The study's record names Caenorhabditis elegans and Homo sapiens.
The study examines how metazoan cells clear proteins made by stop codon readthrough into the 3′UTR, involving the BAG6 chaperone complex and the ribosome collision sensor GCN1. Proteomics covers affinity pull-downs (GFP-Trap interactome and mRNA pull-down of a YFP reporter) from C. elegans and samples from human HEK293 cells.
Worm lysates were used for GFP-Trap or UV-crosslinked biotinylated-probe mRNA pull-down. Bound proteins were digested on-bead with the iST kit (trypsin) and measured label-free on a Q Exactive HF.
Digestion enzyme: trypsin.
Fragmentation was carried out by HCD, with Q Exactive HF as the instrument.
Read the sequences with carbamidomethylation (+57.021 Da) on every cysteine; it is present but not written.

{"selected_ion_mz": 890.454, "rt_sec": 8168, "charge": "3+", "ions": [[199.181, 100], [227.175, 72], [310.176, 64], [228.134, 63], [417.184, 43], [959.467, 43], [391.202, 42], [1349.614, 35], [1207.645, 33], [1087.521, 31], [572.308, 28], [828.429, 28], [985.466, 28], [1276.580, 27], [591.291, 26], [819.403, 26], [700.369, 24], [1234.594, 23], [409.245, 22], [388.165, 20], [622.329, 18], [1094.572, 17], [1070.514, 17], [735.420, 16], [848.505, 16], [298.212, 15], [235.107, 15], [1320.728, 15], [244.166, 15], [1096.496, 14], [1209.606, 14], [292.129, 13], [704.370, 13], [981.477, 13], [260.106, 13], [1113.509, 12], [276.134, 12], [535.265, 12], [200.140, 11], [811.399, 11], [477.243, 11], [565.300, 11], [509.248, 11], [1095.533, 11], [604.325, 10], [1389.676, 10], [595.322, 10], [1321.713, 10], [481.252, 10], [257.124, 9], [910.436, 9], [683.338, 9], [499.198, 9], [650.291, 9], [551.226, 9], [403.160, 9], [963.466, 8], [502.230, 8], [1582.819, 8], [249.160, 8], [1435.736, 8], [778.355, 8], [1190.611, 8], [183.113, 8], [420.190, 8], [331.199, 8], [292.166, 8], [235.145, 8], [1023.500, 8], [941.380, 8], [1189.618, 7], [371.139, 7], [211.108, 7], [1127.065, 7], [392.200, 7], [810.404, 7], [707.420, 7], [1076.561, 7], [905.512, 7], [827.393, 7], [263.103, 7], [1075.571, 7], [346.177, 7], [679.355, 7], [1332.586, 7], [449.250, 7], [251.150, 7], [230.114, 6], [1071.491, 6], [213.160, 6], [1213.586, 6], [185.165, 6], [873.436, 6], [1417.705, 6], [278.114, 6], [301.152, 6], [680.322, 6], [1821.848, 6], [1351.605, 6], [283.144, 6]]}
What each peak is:
| m/z | ion |
|---|---|
| 310.176 | y2 +YK |
| 409.245 | y3 +V |
| 572.308 | y4 +Y |
| 700.369 | y5 +Q |
| 828.429 | y6 +Q |
| 959.467 | y7 +M |
| 1087.521 | y8 +Q |
| 1234.594 | y9 +F |
| 1349.614 | y10 +N(+0.98) |
| 1821.848 | y15 |
| 227.175 | b2 +LL |
| 298.212 | b3 +A |
| 735.420 | b7 |
| 848.505 | b8 +L |
| 905.512 | b9 +G |
| 1207.645 | b12 +STN |
| 604.325 | b12++ |
| 1320.728 | b13 +L |
| 1435.736 | b14 +N(+0.98) |
| 1582.819 | b15 +F |
| 292.166 | y2-H2O |
| 683.338 | y5-NH3 |
| 811.399 | y6-NH3 |
| 1332.586 | y10-NH3 |
| 1213.586 | y21-NH3++ |
| 1076.561 | b11-NH3 |
| 1189.618 | b12-H2O |
| 1190.611 | b12-NH3 |
| 595.322 | b12-H2O++ |
| 199.181 | a2 |
| 707.420 | a7 |
| 200.140 | int(NL-CO) |
| 228.134 | int(NL) |
| 230.114 | int(TQ) |
| 235.107 | int(N(+0.98)F-CO) |
| 251.150 | int(HL) |
| 257.124 | int(QQ) |
| 260.106 | int(QM) |
| 263.103 | int(N(+0.98)F) |
| 276.134 | int(FQ) |
| 292.129 | int(QY) |
| 301.152 | int(ATQ) |
| 388.165 | int(QMQ) |
| 420.190 | int(QQY) |
| 551.226 | int(MQQY) |
Likeliest peptide: LLATQAHLGSTNLN(+0.98)FQMQQYVYK - 99%
Modified residues: deamidation on N14
Molecular formula: C120H185N31O36S
Bond coverage: 15 of 22
Source protein: Small ribosomal subunit protein uS2 (rps-0, P46769)
Species: Caenorhabditis elegans
Precursor neutral mass: 2668.340 Da
Order not fixed by the main ion series: T4-H7, S10-N12, Y22-K23